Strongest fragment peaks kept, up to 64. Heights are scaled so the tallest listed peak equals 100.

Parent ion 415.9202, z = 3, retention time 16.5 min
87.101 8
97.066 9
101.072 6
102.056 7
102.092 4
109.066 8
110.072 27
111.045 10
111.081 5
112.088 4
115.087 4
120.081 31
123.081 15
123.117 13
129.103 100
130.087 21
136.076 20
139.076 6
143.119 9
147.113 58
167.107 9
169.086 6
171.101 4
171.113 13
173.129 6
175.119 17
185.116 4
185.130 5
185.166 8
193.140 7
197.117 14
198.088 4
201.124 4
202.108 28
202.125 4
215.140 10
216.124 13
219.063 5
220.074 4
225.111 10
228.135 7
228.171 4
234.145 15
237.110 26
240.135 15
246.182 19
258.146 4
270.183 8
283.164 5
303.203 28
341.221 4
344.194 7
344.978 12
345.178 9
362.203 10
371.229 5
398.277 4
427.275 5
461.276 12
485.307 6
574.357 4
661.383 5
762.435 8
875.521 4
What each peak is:
ion	m/z
y1+ +K	147.11
y2+ +S	234.15
y3+ +Q	362.20
y4+ +V	461.28
y5+ +L	574.36
y6+ +S	661.38
y7+ +T	762.44
y8+ +L	875.52
b3+ +IEK	371.23
y1-H2O+	129.10
y1-NH3+	130.09
y3-H2O+	344.19
y3-NH3+	345.18
a2+	215.14
internal LVQ	341.22
imm Q	101.07
imm E	102.06
Assignment: IEKLTSLVQSK - 0.99
PTMs: none; Calculated monoisotopic mass: 1244.7340 Da; Matched intensity: 37%; Backbone bonds with an ion: 8 of 10; Taxon: Nitrospira moscoviensis; Measured neutral mass: 1244.739 Da

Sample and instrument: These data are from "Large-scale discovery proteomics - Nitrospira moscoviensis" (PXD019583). This sample is of Nitrospira moscoviensis origin. Conditions of this sample: strain: M-1; genome: NZ_CP011801.1; material: cells; medium: NOB mineral salts medium with nitrite; setting: membrane bioreactor, steady state; extract: membrane protein fraction (DDM solubilised). Protease used: trypsin. The instrument was Q Exactive.